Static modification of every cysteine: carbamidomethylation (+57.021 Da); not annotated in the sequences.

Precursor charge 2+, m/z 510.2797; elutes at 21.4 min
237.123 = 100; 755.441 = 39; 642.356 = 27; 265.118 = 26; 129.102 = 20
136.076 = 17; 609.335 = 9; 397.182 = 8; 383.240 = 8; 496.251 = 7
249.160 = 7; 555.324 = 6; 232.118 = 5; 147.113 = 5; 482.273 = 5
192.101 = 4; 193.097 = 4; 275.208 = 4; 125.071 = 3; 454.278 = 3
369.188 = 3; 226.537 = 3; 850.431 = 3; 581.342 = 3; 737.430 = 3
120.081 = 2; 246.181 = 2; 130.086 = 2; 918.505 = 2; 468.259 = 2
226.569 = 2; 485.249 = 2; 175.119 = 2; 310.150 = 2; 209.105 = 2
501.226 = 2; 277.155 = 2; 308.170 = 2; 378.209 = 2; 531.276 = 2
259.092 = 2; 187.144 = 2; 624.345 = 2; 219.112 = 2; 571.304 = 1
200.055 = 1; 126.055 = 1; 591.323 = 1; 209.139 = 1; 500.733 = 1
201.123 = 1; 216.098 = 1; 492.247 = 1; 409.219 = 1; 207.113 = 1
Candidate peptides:
1. TYLSTAHVK - near certain, 99%
Calculated mass: 1018.5447 Da | Precursor error: +0.1 ppm | Cleavages seen: 8 of 8 | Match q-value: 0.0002 | Protein: Glycosyltransferase (Ferpe_0502, H9UAU7) | Protein positions: 387-395 | Species: Fervidobacterium pennivorans | Observed mass: 1018.545 Da | Order not shown by the fragments: none
Ions assigned: y1-18 = 129.102, y1-17 = 130.086, imm. Y = 136.076, y1 = 147.113, LS internal = 201.123, AH internal = 209.105, a2 = 237.123, y2 = 246.181, YL-28 internal = 249.160, b2 = 265.118, YL internal = 277.155, AHV internal = 308.170, TAH internal = 310.150, y3 = 383.240, STAH internal = 397.182, TAHV internal = 409.219, y4 = 454.278, y5 = 555.324, y6-18 = 624.345, y6 = 642.356, y7-18 = 737.430, y7 = 755.441, y8 = 918.505

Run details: organism=Fervidobacterium pennivorans DSM 9078. Recorded for this sample: strain: DSM 9078; genome: CP003260. The protease used was trypsin. Run on Orbitrap Exploris 480.